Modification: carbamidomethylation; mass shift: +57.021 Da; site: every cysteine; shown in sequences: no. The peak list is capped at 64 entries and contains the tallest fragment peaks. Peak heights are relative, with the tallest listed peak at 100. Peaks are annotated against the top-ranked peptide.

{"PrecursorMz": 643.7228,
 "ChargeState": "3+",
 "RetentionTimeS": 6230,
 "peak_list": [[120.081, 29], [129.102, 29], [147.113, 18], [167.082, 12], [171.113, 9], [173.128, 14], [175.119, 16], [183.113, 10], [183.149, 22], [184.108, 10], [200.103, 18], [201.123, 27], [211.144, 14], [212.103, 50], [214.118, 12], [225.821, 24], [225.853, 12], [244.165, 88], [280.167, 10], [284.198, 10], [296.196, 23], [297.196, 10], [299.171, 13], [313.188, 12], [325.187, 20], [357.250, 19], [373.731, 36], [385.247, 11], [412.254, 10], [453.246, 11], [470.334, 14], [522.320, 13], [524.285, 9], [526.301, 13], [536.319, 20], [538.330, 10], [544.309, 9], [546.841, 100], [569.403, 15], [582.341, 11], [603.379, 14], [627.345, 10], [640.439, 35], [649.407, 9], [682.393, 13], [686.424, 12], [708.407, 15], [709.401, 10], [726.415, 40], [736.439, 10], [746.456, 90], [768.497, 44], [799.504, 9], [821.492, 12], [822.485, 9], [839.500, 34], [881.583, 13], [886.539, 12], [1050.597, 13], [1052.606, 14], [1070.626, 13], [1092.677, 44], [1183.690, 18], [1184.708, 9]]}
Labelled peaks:
ion	m/z
y1 +R	175.119
y4 +TFL	536.319
y5 +I	649.407
y6 +P	746.456
y6 2+	373.731
y9 2+ +PSI	522.320
b6	686.424
b7 +I	799.504
b8 +S	886.539
b10 +PS	1070.626
b15 2+	821.492
b10-H2O	1052.606
imm(F)	120.081
Interpretation: KPLLSFISPSIPITFLR
How sure: 0.99
Also possible: -
Modifications: none; Formula: C94H153N21O22; Mass error: -1.7 ppm; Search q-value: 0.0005; Precursor neutral mass: 1928.147 Da; Peptide ends: one end was not made by the enzyme; Residues the ladder does not order: K1-F6, P9-S10, T14-F15

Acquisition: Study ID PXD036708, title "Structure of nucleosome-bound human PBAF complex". The sample was obtained from Homo sapiens. Sample details: strain: Expi293F; material: purified recombinant PBAF complex bound to acetylated nucleosome; treatment: DSS cross-linking with ADP-BeF3. Digestion enzyme: trypsin. MS2 spectra: HCD, acquired on Q Exactive.